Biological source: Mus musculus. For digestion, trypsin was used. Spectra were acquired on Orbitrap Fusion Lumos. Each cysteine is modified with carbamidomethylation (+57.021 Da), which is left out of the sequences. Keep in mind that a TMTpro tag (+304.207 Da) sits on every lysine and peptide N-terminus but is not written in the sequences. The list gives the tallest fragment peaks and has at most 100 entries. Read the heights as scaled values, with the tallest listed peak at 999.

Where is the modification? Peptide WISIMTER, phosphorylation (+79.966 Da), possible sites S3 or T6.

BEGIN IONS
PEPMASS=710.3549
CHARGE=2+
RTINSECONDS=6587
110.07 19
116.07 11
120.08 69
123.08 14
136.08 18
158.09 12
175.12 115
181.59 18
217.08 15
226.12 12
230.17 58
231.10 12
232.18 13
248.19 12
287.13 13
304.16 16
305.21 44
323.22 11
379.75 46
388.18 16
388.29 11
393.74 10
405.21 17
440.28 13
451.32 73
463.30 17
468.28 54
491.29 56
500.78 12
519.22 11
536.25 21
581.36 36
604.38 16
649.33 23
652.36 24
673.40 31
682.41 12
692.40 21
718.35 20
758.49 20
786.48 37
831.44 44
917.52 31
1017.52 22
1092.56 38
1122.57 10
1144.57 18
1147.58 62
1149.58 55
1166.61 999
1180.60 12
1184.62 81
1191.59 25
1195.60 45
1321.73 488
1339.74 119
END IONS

WIS[Phospho]IMTER, modified at S3. Fits S3, not T6: y3 at 405.21, y4 at 536.25 and y5 at 649.33.

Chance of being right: 99%
Annotation:
158.09,y1-NH3
175.12,y1
287.13,y2-NH3
304.16,y2
305.21,cleaved tag
388.18,y3-NH3
405.21,y3
463.30,a1
491.29,b1
519.22,y4-NH3
536.25,y4
604.38,b2
649.33,y5
673.40,b3-H3PO4
718.35,y6-H3PO4
786.48,b4-H3PO4
831.44,y7-H3PO4
917.52,b5-H3PO4